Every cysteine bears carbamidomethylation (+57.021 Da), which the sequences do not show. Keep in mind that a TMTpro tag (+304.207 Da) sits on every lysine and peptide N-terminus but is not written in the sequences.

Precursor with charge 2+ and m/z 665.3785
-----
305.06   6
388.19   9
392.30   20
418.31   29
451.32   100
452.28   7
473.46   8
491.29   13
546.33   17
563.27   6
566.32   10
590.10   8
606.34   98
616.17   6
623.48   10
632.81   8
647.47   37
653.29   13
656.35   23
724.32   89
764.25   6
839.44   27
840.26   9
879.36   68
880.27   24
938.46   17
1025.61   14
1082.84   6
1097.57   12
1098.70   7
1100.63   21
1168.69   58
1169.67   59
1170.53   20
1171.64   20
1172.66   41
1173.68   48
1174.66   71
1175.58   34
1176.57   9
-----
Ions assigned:
451.32 → y_1 +K
724.32 → y_4 +EGS
839.44 → y_5 +D
938.46 → y_6 +V
392.30 → b_1 +S
491.29 → b_2 +V
606.34 → b_3 +D
879.36 → b_6 +EGS
764.25 → a_5
656.35 → precursor-H2O^2
452.28 → y_1+i
840.26 → y_5+i
880.27 → b_6+i
Best match: SVDEGSK (very likely)
Calculated mass: 1328.7433 Da
Explained intensity: 46%
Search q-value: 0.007
Stretches of unproven order: E4-S6

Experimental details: Species: Mus musculus. The protease here was trypsin. Spectra from Orbitrap Eclipse, fragmentation method CID. Fragments were measured at unit resolution, so match them within 0.5 m/z.